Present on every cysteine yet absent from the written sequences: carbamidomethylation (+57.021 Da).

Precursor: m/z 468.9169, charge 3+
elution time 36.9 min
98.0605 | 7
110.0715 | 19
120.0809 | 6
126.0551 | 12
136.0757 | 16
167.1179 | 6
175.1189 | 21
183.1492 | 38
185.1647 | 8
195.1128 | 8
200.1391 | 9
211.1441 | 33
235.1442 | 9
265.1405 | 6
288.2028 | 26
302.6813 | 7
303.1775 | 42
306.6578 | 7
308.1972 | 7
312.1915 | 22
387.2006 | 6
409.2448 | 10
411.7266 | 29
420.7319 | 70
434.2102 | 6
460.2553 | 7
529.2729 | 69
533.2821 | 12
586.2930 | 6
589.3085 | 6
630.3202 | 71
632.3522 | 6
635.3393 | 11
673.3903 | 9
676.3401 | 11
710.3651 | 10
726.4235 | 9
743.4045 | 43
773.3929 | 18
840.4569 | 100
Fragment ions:
110.0715 → imm. H
175.1189 → y1
288.2028 → y2
387.2006 → y6++
434.2102 → b4
533.2821 → b5
589.3085 → y4
632.3522 → b6
676.3401 → y5
773.3929 → y6
Call: APQHVVPSWDLR
Certainty: 99%
PTMs: none | Theoretical neutral mass: 1403.7310 Da | Mass error: -1.5 ppm | Bond coverage: 7 of 11 | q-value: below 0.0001 | Taxon: Frankia alni | Order taken from the database: A1-H4, W9-D10

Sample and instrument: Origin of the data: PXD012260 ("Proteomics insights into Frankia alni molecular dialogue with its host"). The sample originates from Frankia alni ACN14a. Conditions of this sample: strain: ACN14a. The protease used was trypsin. Acquisition instrument: Q Exactive.